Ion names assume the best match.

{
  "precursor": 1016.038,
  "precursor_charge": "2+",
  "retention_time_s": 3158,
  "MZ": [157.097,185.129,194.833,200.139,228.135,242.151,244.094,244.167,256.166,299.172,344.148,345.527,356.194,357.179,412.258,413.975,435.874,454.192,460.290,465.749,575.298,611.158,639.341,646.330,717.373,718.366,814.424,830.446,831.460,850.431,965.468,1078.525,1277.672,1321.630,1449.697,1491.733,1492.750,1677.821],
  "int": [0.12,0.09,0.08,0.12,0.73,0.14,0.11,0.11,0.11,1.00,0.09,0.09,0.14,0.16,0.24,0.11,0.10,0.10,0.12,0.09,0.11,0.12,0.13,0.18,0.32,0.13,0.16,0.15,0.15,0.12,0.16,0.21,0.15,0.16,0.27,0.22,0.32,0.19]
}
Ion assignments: b1 = 157.097; internal AL = 185.129; a2 = 200.139; b2 = 228.135; internal LQ = 242.151; internal DQ = 244.094; internal AAL = 256.166; b3 = 299.172; internal DQL = 357.179; b4 = 412.258; y5 = 575.298; y6 = 646.330; y7 = 717.373; y8 = 830.446; y14 = 1491.733
Candidate peptides:
#1 (carb)-IAALQSFADQLIAAGHYAK - 90%
Modified residues: carbamylation on the N-terminus | Formula: C92H143N25O27 | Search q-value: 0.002 | Organism: Sus scrofa | Residues whose order the peaks leave open: S6-L11, G15-K19

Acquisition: The sample material stems from Sus scrofa domesticus. Sample conditions: material: decellularized heart extracellular matrix hydrogel. Enzyme: trypsin. Precursors were fragmented using HCD; instrument: Q Exactive HF.